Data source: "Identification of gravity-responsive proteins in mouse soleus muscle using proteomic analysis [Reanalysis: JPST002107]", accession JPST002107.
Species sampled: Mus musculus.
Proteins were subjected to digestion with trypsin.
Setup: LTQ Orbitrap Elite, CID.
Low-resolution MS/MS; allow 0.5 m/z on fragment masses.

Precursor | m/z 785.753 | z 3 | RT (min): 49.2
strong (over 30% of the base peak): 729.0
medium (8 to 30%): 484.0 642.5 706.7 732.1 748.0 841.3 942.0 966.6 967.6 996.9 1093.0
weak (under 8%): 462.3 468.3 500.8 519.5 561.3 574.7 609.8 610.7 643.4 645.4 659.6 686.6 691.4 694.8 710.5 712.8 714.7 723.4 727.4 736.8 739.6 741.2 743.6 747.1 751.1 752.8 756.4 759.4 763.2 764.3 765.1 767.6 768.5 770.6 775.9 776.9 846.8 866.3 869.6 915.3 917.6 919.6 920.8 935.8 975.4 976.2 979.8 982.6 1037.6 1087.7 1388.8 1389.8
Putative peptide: VAPEEHPTLLTEAPLNPK[Carboxymethyl]ANR
Confidence: unlikely
Also possible: none
Measured neutral mass: 2354.237 Da
Peak assignments: b6-18 645.4; b12^2 659.6; b13^2 694.8; y19^3 729.0; y13^2 748.0; b10 1087.7; y19^2 1093.0; b13 1388.8; b13+i 1389.8